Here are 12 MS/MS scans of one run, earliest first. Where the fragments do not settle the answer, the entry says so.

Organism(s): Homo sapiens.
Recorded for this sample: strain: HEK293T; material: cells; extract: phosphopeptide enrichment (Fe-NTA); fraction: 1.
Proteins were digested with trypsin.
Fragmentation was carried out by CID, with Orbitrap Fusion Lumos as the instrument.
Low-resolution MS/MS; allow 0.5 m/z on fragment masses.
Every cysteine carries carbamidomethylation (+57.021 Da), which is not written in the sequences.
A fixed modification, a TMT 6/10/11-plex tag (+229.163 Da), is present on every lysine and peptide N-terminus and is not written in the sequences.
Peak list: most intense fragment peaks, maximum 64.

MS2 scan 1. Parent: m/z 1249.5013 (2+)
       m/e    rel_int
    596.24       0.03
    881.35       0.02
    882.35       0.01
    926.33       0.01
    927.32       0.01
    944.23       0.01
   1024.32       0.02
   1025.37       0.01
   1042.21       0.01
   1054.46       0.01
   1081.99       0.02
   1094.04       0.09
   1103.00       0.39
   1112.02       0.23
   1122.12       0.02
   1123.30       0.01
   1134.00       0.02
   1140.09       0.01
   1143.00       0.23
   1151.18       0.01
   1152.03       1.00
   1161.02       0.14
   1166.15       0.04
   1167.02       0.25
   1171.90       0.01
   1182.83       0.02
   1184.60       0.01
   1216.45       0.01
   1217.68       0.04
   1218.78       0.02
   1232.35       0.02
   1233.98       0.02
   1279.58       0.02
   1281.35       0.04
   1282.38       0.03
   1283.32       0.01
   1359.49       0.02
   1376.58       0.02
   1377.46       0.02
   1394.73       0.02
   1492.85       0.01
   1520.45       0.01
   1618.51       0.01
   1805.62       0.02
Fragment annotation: 596.24 [y5], 881.35 [y7 +RE], 1024.32 [b8-H3PO4], 1094.04 [a8], 882.35 [y7+i], 1025.37 [b8-H3PO4+i]
Likeliest peptide: EAAS(+79.97)S(+79.97)GDDS(+79.97)GRDREPPVQR (35%); anything else (65%)

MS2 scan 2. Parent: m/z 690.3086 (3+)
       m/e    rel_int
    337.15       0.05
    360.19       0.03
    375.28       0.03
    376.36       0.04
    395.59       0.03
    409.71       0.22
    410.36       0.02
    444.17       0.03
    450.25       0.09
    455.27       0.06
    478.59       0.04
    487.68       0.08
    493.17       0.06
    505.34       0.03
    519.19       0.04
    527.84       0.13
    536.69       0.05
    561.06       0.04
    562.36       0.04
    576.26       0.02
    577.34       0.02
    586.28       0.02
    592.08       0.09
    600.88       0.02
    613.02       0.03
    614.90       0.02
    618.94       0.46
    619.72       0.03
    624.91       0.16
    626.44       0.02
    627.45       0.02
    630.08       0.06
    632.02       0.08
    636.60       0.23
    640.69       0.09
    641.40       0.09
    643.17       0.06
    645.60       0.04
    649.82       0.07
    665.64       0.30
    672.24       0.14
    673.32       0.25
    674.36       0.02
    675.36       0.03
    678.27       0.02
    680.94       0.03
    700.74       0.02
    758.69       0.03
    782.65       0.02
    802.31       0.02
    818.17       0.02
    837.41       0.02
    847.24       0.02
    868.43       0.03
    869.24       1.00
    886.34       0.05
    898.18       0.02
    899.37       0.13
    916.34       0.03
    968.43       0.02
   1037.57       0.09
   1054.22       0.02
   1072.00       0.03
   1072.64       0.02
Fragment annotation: 376.36 [y1 +K], 505.34 [y2 +E], 576.26 [y3 +A], 673.32 [y4 +P], 450.25 [y6^2 +PE], 916.34 [b5], 968.43 [y7-H3PO4], 455.27 [b2-H3PO4], 360.19 [b4-H3PO4^2], 536.69 [b7-H3PO4^2], 649.82 [b9-H3PO4^2], 899.37 [y6 or b5-NH3], 674.36 [y4+i]
Likeliest peptide: RS(+79.97)PS(+79.97)VSS(+79.97)PEPAEK (50%); RS(+79.97)PS(+79.97)VS(+79.97)SPEPAEK (45%)
Positional isomers that this scan does not fully resolve.

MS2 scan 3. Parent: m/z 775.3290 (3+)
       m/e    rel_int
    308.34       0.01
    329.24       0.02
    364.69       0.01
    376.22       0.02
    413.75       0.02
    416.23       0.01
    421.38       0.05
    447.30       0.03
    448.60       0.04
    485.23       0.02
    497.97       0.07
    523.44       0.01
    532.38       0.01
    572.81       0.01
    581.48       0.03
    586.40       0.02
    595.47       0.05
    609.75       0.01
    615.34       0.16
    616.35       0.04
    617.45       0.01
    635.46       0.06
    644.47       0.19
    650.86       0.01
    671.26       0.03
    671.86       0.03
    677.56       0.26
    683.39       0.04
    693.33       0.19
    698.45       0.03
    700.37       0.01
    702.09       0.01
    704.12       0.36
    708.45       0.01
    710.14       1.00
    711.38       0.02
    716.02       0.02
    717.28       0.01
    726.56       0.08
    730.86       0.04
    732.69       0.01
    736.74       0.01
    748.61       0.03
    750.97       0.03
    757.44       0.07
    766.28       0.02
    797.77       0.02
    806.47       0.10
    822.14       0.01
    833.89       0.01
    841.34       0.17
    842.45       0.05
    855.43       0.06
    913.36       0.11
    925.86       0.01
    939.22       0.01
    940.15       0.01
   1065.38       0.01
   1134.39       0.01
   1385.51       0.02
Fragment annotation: 376.22 [y1 +K], 447.30 [y2 +A], 615.34 [y4 +PA], 841.34 [y6 +PE], 421.38 [y6^2], 413.75 [b5^2], 726.56 [y5-H2O], 448.60 [b6-H3PO4^2], 497.97 [b7-H3PO4^2], 1385.51 [b10-H3PO4], 693.33 [b10-H3PO4^2], 806.47 [b12-H3PO4^2], 616.35 [y4+i], 842.45 [y6+i]
Likeliest peptide: VSS(+79.97)SRS(+79.97)VS(+79.97)GS(+79.97)PEPAAK (65%); VSSS(+79.97)RS(+79.97)VS(+79.97)GS(+79.97)PEPAAK (20%); VS(+79.97)SSRS(+79.97)VS(+79.97)GS(+79.97)PEPAAK (5%)
Positional isomers that this scan does not fully resolve.

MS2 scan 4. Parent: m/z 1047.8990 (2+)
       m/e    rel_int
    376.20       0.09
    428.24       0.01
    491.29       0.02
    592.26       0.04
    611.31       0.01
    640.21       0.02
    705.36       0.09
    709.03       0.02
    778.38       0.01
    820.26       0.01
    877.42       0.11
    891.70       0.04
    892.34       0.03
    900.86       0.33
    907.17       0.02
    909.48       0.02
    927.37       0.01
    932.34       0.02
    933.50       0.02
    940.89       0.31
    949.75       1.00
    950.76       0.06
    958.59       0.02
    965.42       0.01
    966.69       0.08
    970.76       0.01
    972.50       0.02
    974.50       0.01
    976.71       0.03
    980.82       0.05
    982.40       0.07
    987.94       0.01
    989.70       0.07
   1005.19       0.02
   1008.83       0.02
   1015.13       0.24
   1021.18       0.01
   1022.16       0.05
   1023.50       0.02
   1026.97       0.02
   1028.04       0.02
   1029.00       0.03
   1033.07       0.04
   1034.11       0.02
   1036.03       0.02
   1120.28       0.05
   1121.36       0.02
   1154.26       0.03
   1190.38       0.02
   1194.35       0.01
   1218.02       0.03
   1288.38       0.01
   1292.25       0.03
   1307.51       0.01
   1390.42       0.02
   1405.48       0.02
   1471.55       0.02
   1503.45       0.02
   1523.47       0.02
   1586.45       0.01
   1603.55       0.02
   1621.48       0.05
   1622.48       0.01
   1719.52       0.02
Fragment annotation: 376.20 [y1 +K], 491.29 [y2 +D], 592.26 [y3 +T], 705.36 [y4 +I], 877.42 [y6 +GD], 1390.42 [b9], 1719.52 [b12 +ITD], 1471.55 [y11-H3PO4], 428.24 [b2-H3PO4], 1005.19 [b6-H3PO4], 1120.28 [b7-H3PO4], 1292.25 [b9-H3PO4], 1405.48 [b10-H3PO4], 1586.45 [b11-H2O], 1621.48 [b12-H3PO4], 1121.36 [b7-H3PO4+i], 1622.48 [b12-H3PO4+i]
Likeliest peptide: S(+79.97)ENS(+79.97)S(+79.97)EDGDITDK (95%)

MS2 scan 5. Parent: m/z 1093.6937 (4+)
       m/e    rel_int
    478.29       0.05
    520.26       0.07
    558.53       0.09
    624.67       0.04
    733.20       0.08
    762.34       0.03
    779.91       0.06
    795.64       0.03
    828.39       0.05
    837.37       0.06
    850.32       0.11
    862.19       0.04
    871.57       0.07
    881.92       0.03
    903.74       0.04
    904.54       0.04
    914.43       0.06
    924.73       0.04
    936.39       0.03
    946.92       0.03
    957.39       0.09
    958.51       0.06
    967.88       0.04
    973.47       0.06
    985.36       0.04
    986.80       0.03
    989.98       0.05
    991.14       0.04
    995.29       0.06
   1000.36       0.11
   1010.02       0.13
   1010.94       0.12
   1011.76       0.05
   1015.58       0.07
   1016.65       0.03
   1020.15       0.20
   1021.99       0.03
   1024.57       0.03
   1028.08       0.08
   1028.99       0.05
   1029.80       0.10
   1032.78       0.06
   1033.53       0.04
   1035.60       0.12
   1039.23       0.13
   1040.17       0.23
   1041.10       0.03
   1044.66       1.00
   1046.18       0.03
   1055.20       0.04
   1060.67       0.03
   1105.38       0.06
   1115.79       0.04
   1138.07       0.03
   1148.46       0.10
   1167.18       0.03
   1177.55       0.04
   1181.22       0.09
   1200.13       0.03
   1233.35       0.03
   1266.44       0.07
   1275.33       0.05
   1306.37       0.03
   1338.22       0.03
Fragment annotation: 478.29 [y4], 1275.33 [y11], 1044.66 [y17^2], 1181.22 [b23^3], 733.20 [y7-H3PO4], 1035.60 [y17-H2O^2], 1029.80 [b12-H3PO4^2], 957.39 [b4 or b18-H3PO4^3]
Likeliest peptide: QKIEKEDDS(+79.97)EGEES(+79.97)EEEEEGEEEGS(+79.97)ESESR (55%); QKIEKEDDS(+79.97)EGEES(+79.97)EEEEEGEEEGSESES(+79.97)R (20%); QKIEKEDDS(+79.97)EGEES(+79.97)EEEEEGEEEGSES(+79.97)ESR (20%)
Positional isomers that this scan does not fully resolve.

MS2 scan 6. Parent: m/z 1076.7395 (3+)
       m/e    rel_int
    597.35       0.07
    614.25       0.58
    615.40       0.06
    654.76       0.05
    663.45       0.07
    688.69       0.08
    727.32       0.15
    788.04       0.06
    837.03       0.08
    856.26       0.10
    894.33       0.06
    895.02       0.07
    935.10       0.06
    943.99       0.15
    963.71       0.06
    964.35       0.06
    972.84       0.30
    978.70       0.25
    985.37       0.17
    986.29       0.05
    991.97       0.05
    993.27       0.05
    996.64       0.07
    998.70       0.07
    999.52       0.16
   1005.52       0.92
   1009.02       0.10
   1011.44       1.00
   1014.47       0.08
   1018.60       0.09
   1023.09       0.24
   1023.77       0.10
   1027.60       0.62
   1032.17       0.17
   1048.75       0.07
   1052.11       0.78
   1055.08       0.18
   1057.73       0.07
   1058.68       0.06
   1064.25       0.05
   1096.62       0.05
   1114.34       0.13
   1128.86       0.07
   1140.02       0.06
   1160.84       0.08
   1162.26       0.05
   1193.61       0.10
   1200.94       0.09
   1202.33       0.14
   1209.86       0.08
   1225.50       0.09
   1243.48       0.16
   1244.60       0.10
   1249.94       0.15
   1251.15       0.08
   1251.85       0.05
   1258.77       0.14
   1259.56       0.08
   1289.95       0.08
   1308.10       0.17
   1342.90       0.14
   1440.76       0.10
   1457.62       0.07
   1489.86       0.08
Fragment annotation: 614.25 [y5], 727.32 [y6 +L], 856.26 [y7 +E], 985.37 [y8 +E], 1114.34 [y9 +E], 1243.48 [y10 +E], 1457.62 [y12 +DV], 1018.60 [y16^2], 1160.84 [y18^2 +ER], 654.76 [b8^2], 943.99 [b12^2], 993.27 [b13^2 +V], 1057.73 [b14^2 +E], 1308.10 [b18^2], 1225.50 [y10-H2O], 895.02 [b12-H3PO4^2], 1009.02 [b14-H3PO4^2], 1258.77 [b18-H3PO4^2], 1202.33 [b17-H3PO4^2 or y19-H2O^2], 615.40 [y5+i], 986.29 [y8+i], 1244.60 [y10+i]
Likeliest peptide: S(+79.97)QT(+79.97)TTERDS(+79.97)DT(+79.97)DVEEEELPVENR (10%); S(+79.97)QTT(+79.97)TERDS(+79.97)DT(+79.97)DVEEEELPVENR (10%); S(+79.97)QTT(+79.97)T(+79.97)ERDSDT(+79.97)DVEEEELPVENR (10%); S(+79.97)QTT(+79.97)T(+79.97)ERDS(+79.97)DTDVEEEELPVENR (10%); anything else (60%)
Positional isomers that this scan does not fully resolve.

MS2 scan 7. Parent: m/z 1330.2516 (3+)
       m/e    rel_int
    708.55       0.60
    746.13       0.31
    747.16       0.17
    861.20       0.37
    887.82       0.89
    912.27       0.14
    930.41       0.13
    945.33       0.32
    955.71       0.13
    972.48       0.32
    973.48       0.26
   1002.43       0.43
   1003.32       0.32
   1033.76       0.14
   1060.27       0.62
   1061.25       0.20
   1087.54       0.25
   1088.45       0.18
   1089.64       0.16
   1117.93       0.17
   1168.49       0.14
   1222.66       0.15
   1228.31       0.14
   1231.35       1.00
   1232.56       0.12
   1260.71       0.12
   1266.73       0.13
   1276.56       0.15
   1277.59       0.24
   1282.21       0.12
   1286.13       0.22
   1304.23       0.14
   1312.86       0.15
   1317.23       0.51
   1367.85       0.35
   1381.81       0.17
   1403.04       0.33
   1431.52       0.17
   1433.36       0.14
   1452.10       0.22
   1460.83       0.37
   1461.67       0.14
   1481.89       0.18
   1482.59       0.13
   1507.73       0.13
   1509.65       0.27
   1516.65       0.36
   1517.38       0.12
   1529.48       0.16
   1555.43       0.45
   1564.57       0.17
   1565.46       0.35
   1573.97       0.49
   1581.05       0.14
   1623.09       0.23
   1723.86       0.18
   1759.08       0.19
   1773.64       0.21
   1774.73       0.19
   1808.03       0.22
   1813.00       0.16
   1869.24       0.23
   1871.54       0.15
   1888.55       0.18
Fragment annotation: 972.48 [y6], 1087.54 [y7 +D], 708.55 [y10^2 +RGD], 1773.64 [y13 +NED], 1060.27 [y16^2 +DDD], 1117.93 [y17^2 +D], 746.13 [b6], 861.20 [b7 +D], 1228.31 [b10 +S(+79.97)AE], 1529.48 [b13 +EGD], 930.41 [b8-H3PO4], 1431.52 [b13-H3PO4], 1403.04 [b25-H3PO4^2], 747.16 [b6+i], 1088.45 [y7+i], 1774.73 [y13+i]
Likeliest peptide: SEGGADDS(+79.97)AEEGDLLDDDDNEDRGDDQLELIK (85%); S(+79.97)EGGADDSAEEGDLLDDDDNEDRGDDQLELIK (5%)
Positional isomers that this scan does not fully resolve.

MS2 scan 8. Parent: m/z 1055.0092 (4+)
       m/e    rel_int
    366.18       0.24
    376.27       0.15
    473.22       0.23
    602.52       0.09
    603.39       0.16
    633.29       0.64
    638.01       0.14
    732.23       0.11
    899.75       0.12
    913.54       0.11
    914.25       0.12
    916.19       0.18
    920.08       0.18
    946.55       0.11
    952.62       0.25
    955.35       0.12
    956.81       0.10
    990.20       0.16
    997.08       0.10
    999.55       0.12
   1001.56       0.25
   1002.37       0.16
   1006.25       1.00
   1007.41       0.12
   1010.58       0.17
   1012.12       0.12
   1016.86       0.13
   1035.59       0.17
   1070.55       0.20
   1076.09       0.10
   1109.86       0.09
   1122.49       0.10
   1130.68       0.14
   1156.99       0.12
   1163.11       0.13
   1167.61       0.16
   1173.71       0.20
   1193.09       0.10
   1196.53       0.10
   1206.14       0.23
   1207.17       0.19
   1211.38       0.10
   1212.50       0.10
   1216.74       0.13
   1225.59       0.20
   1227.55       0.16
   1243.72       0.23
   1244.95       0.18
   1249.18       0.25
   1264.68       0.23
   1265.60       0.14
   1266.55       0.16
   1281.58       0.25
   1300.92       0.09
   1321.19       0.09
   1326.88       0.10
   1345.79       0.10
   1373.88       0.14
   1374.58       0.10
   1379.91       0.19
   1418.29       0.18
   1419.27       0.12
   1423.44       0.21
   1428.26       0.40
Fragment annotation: 376.27 [y1 +K], 473.22 [y2 +P], 1070.55 [y7], 1167.61 [y8 +P], 1264.68 [y9 +P], 633.29 [y9^2], 999.55 [y15^2], 1374.58 [y21^2], 955.35 [b7], 603.39 [b9^2 +IH], 1109.86 [b17^2], 638.01 [b10-H3PO4^2], 997.08 [b16-H3PO4^2], 1265.60 [y9+i]
Likeliest peptide: EAPSPLMIHS(+79.97)PQMSQFQSLTHQS(+79.97)PPQQNVQPK as its M+1 isotope (35%); EAPS(+79.97)PLMIHSPQMSQFQSLTHQS(+79.97)PPQQNVQPK as its M+1 isotope (20%); EAPSPLMIHS(+79.97)PQMSQFQS(+79.97)LTHQSPPQQNVQPK as its M+1 isotope (10%); EAPSPLMIHSPQMS(+79.97)QFQSLTHQS(+79.97)PPQQNVQPK as its M+1 isotope (10%); anything else (25%)
Positional isomers that this scan does not fully resolve.

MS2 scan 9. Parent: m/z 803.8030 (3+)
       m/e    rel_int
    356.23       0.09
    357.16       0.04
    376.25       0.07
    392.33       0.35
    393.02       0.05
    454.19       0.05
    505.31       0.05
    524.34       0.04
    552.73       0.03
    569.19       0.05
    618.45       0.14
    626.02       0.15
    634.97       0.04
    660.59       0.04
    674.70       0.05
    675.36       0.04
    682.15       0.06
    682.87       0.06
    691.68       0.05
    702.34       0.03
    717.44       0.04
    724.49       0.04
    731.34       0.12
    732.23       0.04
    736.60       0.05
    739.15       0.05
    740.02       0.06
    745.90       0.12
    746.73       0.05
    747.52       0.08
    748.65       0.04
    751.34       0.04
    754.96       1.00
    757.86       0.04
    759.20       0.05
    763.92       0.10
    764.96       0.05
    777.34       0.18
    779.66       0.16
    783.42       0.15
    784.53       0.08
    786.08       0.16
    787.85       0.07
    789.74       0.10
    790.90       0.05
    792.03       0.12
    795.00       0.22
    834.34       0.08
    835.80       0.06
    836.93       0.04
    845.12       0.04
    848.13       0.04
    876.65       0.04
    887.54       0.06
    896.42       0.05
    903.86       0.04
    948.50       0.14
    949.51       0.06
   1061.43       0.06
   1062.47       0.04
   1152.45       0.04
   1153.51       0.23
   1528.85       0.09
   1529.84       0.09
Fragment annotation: 376.25 [y1 +K], 505.31 [y2 +E], 747.52 [y4 +EL], 834.34 [y5 +S], 948.50 [y6 +N], 1528.85 [y12], 731.34 [b9^2], 896.42 [b12^2 +NSE], 392.33 [b3-H3PO4^2], 626.02 [b8-H3PO4^2], 779.66 [b10-H2O^2], 887.54 [b12-H2O^2], 618.45 [y3 or b7^2], 783.42 [b11-H3PO4^2 or b3-H3PO4], 748.65 [y4+i], 949.51 [y6+i], 1529.84 [y12+i]
Likeliest peptide: IKT(+79.97)PSGLLINSELEK (98%)

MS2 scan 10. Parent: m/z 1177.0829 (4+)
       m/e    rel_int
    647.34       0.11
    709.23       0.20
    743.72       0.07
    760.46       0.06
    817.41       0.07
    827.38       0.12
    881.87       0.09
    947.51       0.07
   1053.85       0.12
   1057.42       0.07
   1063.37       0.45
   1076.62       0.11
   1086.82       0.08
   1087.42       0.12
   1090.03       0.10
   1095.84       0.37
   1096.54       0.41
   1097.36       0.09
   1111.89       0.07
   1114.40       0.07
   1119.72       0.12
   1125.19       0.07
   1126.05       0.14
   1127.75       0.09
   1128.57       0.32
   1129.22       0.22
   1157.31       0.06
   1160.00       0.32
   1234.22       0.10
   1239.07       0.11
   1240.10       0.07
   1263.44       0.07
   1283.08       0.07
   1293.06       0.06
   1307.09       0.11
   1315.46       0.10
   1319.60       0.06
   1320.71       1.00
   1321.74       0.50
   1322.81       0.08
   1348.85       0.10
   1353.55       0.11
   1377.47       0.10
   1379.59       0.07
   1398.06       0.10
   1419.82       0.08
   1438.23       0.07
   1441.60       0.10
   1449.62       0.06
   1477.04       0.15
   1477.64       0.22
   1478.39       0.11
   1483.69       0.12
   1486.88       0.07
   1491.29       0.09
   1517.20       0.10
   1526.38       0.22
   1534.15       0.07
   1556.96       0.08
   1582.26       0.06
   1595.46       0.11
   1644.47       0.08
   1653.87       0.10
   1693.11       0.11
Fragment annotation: 647.34 [y4], 760.46 [y5 +L], 1320.71 [y10], 1419.82 [y11 +V], 1556.96 [y12 +H], 1653.87 [y13 +P], 827.38 [y13^2], 1293.06 [y22^2], 1644.47 [y27^2], 1239.07 [b16^2], 1398.06 [b19^2 +STE], 1526.38 [b22^2 +GEA], 1095.84 [b24^3 +PH], 1353.55 [b31^3], 1595.46 [y27-H3PO4^2], 1486.88 [b9-H3PO4], 881.87 [b11-H3PO4^2], 947.51 [b12-H3PO4^2], 1076.62 [b14-H3PO4^2], 1441.60 [b21-H3PO4^2], 1517.20 [b22-H2O^2], 1063.37 [b24-H3PO4^3], 1128.57 [b26-H3PO4^3], 1096.54 [y27^3 or b25-H3PO4^3], 1348.85 [b19-H3PO4^2 or y23-NH3^2], 1377.47 [b20-H3PO4^2 or b33-H3PO4^3], 1321.74 [y10+i]
Likeliest peptide: NIMTQQKDS(+79.97)FEMEEVQSTEGEAPHVPATYQLGLTK as its M+1 isotope (75%); NIMTQQKDS(+79.97)FEMEEVQ(+0.98)STEGEAPHVPATYQLGLTK (10%); NIMT(+79.97)QQKDSFEMEEVQSTEGEAPHVPATYQLGLTK as its M+1 isotope (10%)

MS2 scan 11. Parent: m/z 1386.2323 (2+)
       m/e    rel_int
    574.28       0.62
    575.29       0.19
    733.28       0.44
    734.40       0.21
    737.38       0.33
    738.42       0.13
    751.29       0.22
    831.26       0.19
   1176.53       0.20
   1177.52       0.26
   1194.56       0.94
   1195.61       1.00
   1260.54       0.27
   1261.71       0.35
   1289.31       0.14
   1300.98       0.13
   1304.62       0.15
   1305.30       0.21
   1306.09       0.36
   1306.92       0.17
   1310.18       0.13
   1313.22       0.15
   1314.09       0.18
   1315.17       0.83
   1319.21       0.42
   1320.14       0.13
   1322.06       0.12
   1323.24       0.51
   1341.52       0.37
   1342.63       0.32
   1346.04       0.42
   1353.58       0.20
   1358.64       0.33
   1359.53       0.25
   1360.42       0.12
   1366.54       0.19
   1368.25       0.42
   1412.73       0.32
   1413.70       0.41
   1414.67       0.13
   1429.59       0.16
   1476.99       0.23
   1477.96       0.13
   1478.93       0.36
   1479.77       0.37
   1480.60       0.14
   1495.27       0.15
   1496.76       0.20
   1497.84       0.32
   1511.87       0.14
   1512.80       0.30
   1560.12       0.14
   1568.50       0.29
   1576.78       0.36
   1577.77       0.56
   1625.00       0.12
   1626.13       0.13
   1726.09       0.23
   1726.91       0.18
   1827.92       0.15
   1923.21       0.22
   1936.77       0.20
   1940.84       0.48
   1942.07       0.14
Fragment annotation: 574.28 [y3 +PTK], 737.38 [y4 +Y], 1194.56 [y9], 1412.73 [y11 +AF], 1511.87 [y12 +V], 1625.00 [y13 +L], 751.29 [b4], 1358.64 [b9], 1429.59 [b10 +A], 1576.78 [b11 +F], 1176.53 [y9-H2O], 1177.52 [y9-NH3], 733.28 [b4-H2O], 1260.54 [b9-H3PO4], 1341.52 [y10 or b9-NH3], 575.29 [y3+i], 738.42 [y4+i], 1359.53 [b9+i], 1626.13 [y13+i]
Likeliest peptide: RYSDLT(+79.97)TLVAFPSSSVYPTK as its M+1 isotope (60%); RYSDLTT(+79.97)LVAFPSSSVYPTK as its M+1 isotope (15%); RYS(+79.97)DLTTLVAFPSSSVYPTK as its M+1 isotope (15%)
Positional isomers that this scan does not fully resolve.

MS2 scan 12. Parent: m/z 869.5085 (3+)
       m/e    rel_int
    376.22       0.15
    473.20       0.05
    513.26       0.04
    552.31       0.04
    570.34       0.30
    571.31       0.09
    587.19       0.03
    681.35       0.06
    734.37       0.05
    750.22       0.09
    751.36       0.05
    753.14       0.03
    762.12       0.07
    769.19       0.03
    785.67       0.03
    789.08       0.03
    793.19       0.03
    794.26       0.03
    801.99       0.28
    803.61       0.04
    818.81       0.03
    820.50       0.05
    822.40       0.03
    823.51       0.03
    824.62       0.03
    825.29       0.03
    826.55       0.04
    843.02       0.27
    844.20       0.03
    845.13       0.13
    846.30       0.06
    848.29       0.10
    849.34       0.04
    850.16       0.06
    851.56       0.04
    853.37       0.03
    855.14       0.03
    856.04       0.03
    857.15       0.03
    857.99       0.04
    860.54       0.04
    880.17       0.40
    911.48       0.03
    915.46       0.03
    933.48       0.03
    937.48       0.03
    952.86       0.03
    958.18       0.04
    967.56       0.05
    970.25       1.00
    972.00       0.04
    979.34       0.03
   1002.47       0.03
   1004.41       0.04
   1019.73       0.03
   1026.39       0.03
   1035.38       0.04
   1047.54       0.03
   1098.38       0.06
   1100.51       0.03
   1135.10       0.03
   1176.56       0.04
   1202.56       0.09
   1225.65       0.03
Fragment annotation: 376.22 [y1 +K], 473.20 [y2 +P], 570.34 [y3 +P], 848.29 [y5 +PT(+79.97)], 734.37 [b4], 552.31 [y3-H2O], 970.25 [b14-H3PO4^2], 880.17 [b12^2 or y12^2], 571.31 [y3+i], 849.34 [y5+i]
Likeliest peptide: PIFFNLNIAAAKPT(+79.97)PPK (99%)